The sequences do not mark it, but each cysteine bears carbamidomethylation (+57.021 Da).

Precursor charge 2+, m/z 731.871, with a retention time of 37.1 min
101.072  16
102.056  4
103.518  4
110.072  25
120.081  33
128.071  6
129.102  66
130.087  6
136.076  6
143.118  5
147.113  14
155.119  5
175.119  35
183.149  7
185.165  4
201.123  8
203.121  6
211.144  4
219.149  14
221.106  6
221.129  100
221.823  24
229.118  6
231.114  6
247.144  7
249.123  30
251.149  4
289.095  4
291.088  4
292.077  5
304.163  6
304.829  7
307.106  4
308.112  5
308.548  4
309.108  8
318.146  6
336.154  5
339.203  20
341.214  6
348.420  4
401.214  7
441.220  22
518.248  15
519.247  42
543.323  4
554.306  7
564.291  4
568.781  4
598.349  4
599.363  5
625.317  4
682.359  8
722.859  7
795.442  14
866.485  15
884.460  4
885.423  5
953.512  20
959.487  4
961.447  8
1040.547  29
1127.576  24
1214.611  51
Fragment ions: imm. Q at 101.072, imm. E at 102.056, imm. H at 110.072, imm. F at 120.081, y1 at 175.119, a2 at 221.129, b2-H2O at 231.114, b2 at 249.123, int(IH) at 251.149, y2 at 304.163, b3-H2O at 318.146, b3 at 336.154, y3 at 441.220, y4 at 554.306, y10²⁺ at 564.291, y5 at 682.359, parent-H2O²⁺ at 722.859, y6 at 795.442, y7 at 866.485, y8 at 953.512, y9 at 1040.547, y10 at 1127.576, y11 at 1214.611
Peptide matches: {"TFSSSSALQIHER": "99%"}
Mods: none
Bonds covered: 11 of 12
Protein: Sal-like protein 1 (SALL1, Q9NSC2)
Location: 1142-1154
Organism: Homo sapiens
Neutral mass: 1461.727 Da
Order not fixed by the main ion series: T1-F2

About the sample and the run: The sample comes from Homo sapiens. Sample details: material: liver tissue; method: LC-MS/MS, Q Exactive HF. Protease: trypsin. For these spectra the fragmentation method was HCD.